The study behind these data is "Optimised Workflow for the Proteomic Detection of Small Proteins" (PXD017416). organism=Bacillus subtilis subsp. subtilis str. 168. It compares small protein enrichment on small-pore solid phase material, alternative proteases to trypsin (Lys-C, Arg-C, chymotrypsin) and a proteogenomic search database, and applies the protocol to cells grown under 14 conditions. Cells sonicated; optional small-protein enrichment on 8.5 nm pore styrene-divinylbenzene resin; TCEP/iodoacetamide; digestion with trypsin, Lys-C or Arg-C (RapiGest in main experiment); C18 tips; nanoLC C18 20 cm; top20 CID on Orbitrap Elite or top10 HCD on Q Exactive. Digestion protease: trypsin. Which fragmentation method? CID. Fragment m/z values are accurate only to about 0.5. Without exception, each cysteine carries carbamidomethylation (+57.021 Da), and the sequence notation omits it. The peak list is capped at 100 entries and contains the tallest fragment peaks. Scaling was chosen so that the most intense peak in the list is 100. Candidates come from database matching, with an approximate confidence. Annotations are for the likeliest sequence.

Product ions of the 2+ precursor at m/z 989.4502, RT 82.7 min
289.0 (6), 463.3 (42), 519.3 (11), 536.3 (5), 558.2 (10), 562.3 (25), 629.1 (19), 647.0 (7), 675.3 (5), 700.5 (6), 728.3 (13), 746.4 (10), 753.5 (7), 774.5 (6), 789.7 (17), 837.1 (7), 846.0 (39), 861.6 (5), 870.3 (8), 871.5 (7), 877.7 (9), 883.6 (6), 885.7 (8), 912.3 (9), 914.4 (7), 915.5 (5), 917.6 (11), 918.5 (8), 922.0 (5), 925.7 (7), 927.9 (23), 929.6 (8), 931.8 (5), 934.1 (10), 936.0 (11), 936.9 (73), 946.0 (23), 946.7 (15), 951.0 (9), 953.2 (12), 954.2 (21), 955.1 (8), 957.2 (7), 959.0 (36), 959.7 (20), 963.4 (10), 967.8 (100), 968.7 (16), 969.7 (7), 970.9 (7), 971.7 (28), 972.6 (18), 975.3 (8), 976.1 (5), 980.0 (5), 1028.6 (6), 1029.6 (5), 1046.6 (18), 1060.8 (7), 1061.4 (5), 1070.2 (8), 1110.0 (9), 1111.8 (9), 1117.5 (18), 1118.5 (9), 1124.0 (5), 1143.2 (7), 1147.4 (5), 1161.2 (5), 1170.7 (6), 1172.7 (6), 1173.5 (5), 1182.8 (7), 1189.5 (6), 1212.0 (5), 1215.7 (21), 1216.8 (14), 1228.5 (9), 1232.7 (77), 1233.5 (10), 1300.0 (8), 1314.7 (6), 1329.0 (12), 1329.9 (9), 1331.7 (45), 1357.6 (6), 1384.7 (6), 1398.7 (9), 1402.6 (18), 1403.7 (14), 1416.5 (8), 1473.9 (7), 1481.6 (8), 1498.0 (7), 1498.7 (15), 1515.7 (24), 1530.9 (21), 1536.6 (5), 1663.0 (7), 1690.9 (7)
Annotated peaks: 463.3 = y4; 562.3 = y5 +V; 917.6 = y8 +QNL; 1046.6 = y9 +E; 1117.5 = y10 +A; 1232.7 = y11 +D; 1331.7 = y12 +V; 1402.6 = y13 +A; 1473.9 = y14 +A; 1530.9 = y15 +G; 1690.9 = y16 +C; 846.0 = y16^2; 746.4 = b7; 1061.4 = b10 +DAE; 1189.5 = b11 +Q; 1515.7 = b14 +NLV; 1028.6 = y9-H2O; 1314.7 = y12-NH3; 1384.7 = y13-H2O; 558.2 = b5-H2O; 728.3 = b7-H2O; 914.4 = b9-H2O; 1398.7 = b13-H2O; 1498.7 = b14-NH3; 915.5 = b9-H2O isotope; 918.5 = y8 isotope; 1118.5 = y10 isotope; 1233.5 = y11 isotope; 1403.7 = y13 isotope
Putative IDs:
- TWCGAAVDAEQNLVSNDK (0.99)
PTMs: only the fixed ones; Chemical formula: C82H128N24O31S; Mass error: -2.0 ppm; Backbone bonds with an ion: 12 of 17; Protein: Sensory transduction protein BceR (bceR, O34951); Protein's organism: Bacillus subtilis; Observed mass: 1976.886 Da